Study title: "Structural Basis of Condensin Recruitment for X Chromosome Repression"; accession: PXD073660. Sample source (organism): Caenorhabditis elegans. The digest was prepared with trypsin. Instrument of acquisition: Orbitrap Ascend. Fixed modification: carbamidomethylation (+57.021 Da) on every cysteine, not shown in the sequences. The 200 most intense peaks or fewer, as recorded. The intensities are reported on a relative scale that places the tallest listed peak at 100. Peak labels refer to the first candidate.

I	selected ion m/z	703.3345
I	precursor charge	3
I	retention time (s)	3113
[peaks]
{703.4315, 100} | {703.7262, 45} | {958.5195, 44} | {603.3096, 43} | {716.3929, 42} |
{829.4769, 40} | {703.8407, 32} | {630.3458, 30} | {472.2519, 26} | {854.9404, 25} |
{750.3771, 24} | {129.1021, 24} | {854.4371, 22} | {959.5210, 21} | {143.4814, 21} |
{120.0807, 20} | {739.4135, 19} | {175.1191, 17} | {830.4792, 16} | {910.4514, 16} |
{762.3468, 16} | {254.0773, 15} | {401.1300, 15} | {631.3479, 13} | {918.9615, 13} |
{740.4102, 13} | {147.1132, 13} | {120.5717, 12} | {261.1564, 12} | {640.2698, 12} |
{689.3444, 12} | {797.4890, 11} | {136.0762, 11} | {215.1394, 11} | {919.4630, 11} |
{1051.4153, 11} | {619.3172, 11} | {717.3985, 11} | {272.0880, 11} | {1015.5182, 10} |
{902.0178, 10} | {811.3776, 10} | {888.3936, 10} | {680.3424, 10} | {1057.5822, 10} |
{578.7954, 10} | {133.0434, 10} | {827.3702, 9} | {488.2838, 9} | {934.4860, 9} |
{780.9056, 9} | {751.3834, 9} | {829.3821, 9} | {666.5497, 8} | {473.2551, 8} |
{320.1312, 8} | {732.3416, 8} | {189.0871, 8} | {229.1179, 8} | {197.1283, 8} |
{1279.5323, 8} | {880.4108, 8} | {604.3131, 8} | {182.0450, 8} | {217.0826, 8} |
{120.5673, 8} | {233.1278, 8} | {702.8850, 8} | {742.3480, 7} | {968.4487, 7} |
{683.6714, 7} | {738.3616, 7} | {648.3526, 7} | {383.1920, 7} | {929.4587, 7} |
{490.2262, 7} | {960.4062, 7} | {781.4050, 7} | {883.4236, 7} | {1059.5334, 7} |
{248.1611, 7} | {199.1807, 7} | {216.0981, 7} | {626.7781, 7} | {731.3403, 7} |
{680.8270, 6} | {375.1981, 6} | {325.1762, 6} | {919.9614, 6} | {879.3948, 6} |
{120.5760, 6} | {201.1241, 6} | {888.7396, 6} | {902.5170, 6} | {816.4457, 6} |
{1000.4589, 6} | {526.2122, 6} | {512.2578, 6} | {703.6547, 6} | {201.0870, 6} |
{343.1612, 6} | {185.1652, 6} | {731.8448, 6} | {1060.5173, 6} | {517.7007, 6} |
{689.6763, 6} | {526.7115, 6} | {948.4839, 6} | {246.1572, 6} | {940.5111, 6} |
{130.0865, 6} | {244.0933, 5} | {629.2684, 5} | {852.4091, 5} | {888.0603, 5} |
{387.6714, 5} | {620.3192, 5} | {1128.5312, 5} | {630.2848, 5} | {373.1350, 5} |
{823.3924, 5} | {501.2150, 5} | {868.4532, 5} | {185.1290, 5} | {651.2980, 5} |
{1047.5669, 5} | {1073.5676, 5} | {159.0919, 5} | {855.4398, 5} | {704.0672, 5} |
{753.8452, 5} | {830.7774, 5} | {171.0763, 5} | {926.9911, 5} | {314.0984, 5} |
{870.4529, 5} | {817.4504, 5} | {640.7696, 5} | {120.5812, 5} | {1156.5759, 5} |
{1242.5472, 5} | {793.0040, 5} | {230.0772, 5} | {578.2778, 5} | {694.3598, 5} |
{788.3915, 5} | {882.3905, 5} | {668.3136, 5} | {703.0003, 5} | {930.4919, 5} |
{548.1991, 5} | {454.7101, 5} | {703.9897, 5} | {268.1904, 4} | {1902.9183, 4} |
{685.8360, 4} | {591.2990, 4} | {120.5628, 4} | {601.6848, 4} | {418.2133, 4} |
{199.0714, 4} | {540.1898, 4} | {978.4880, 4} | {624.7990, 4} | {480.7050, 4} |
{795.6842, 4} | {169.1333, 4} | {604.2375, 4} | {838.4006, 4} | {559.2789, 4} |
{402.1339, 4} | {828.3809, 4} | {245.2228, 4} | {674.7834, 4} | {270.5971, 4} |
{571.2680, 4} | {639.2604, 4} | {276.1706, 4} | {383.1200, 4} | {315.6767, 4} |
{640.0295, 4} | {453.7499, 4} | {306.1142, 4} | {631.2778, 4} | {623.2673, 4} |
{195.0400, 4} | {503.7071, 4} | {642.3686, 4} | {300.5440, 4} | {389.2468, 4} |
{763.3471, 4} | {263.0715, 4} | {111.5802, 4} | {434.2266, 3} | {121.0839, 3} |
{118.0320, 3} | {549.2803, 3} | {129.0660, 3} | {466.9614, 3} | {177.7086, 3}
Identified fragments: 147.1132 -> y1 +K | 261.1564 -> y2 +N | 488.2838 -> y4 +NI | 603.3096 -> y5 +D | 716.3929 -> y6 +I | 829.4769 -> y7 +L | 958.5195 -> y8 +E | 1057.5822 -> y9 +V | 780.9056 -> y13++ | 854.4371 -> y14++ +F | 918.9615 -> y15++ +E | 272.0880 -> b2 +(+42.01)-ND | 401.1300 -> b3 +E | 548.1991 -> b4 +F | 1051.4153 -> b8 | 526.2122 -> b8++ | 1279.5323 -> b10 +VE | 640.2698 -> b10++ | 129.1021 -> y1-H2O | 130.0865 -> y1-NH3 | 940.5111 -> y8-H2O | 910.4514 -> y15-NH3++ | 254.0773 -> b2-H2O | 383.1200 -> b3-H2O | 517.7007 -> b8-NH3++ | 129.0660 -> a1 | 244.0933 -> a2 | 373.1350 -> a3 | 343.1612 -> int(IDN) | 120.0807 -> F immonium | 133.0434 -> C(cam) immonium | 402.1339 -> b3 M+1 | 526.7115 -> b8++ M+1 | 604.3131 -> y5 M+1 | 640.7696 -> b10++ M+1 | 717.3985 -> y6 M+1 | 781.4050 -> y13++ M+1 | 830.4792 -> y7 M+1 | 854.9404 -> y14++ M+1 | 855.4398 -> y14++ M+2 | 919.4630 -> y15++ M+1 | 919.9614 -> y15++ M+2 | 959.5210 -> y8 M+1
Peptide: (+42.01)-NDEFKSQCVELIDNINK [65%] or another sequence or form [35%]
Precursor neutral mass: 2106.982 Da